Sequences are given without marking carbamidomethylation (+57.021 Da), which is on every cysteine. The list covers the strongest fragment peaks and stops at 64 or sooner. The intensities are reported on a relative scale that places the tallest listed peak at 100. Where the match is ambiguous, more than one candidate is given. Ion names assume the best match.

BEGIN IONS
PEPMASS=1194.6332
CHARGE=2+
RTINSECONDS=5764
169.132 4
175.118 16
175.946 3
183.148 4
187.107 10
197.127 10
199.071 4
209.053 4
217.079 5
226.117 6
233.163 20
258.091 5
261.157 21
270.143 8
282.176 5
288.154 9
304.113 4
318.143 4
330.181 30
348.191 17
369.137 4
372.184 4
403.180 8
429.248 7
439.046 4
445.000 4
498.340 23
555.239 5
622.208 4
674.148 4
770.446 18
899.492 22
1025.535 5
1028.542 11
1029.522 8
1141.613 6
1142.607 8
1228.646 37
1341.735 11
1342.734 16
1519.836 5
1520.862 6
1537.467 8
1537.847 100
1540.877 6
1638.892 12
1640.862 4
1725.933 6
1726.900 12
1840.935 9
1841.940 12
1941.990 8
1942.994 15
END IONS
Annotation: {"y1": 175.12, "y4": 498.34, "y7": 770.45, "y8": 899.49, "y9": 1028.54, "y10": 1141.61, "y11": 1228.65, "y12": 1341.74, "y14": 1537.85, "y15": 1638.89, "y16": 1725.93, "y17": 1840.94, "y18": 1941.99, "b2": 261.16, "b3": 348.19, "y14-H2O": 1519.84, "b3-H2O": 330.18, "b4-H2O": 429.25, "b10-H2O": 1029.52, "b11-H2O": 1142.61, "b13-H2O": 1342.73, "a2": 233.16, "internal PV-CO": 169.13, "internal SV": 187.11, "internal PV": 197.13, "internal TD-H2O": 199.07, "internal TD": 217.08, "internal SVT-H2O": 270.14, "internal SVT": 288.15, "internal TDS": 304.11, "internal SVTD": 403.18, "y17 isotope": 1841.94, "y18 isotope": 1942.99}
Likeliest peptide: FLSVTDSTPVISLEEGNTPLIR (0.99)
Theoretical neutral mass: 2387.2584 Da
Matched intensity: 83%
Bond coverage: 15 of 21

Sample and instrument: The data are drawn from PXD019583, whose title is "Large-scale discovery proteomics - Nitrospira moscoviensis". In terms of species, the sample is from Nitrospira moscoviensis. Sample conditions: run type: fraction series; strain: M-1; genome: NZ_CP011801.1; material: cells; medium: NOB mineral salts medium with nitrite; setting: membrane bioreactor, steady state; extract: soluble protein fraction, high pH reversed-phase fractionated; fraction: high pH fraction 6. The digest was prepared with trypsin. Instrument | Q Exactive.